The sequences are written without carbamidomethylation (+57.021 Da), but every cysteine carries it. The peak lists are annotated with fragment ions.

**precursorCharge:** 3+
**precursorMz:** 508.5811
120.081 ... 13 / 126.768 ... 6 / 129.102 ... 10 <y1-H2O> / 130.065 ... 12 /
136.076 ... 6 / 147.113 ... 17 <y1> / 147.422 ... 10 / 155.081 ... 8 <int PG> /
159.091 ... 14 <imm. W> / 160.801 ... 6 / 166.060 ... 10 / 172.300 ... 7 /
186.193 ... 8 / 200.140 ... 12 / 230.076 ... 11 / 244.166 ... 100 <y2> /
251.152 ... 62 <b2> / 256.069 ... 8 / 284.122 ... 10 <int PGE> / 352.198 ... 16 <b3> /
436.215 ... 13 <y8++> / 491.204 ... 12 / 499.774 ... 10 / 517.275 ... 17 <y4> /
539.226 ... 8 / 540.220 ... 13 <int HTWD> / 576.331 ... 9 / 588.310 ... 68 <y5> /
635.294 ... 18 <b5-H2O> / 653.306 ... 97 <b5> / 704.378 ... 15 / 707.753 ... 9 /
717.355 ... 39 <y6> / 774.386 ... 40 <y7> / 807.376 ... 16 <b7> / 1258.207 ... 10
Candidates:
* IHTWDPGEASWPK	very strong, 99%
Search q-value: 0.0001; Neutral mass: 1522.721 Da; Order not shown by the fragments: I1-H2, W4-D5, S10-W11

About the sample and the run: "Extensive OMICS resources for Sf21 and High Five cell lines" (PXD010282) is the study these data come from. The study covers Spodoptera frugiperda and Trichoplusia ni. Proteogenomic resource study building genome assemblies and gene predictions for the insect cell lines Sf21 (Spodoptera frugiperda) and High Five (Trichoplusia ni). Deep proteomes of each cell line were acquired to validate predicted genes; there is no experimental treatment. Sample details: strain: High Five; material: cells; extract: tryptic peptides, high pH reversed-phase prefractionated; method: MaxQuant Andromeda peak list, HCD FTMS. The proteins underwent trypsin digestion. The software merged each recognised isotope cluster into one peak at charge 1.